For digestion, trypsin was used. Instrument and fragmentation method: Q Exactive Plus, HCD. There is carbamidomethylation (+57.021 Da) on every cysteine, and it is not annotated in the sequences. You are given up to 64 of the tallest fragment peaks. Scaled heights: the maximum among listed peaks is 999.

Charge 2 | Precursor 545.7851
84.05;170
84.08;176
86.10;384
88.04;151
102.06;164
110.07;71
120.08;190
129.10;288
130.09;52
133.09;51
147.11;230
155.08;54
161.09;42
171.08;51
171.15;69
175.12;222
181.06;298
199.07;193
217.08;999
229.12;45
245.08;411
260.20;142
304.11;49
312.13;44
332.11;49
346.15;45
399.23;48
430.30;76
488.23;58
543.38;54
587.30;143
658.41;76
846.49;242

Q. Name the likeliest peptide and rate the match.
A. DESTDLAVIK 99%

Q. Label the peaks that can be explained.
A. 147.11 y1+ | 260.20 y2+ | 430.30 y4+ | 543.38 y5+ | 658.41 y6+ | 846.49 y8+ | 245.08 b2+ | 332.11 b3+ | 129.10 y1-H2O+ | 130.09 y1-NH3+ | 88.04 a1+ | 217.08 a2+ | 304.11 a3+ | 229.12 internal DL | 399.23 internal DLAV | 84.05 E-H2O immonium | 84.08 K-NH3 immonium | 86.10 L/I immonium | 102.06 E immonium

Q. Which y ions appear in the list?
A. y1, y2, y4, y5, y6 and y8.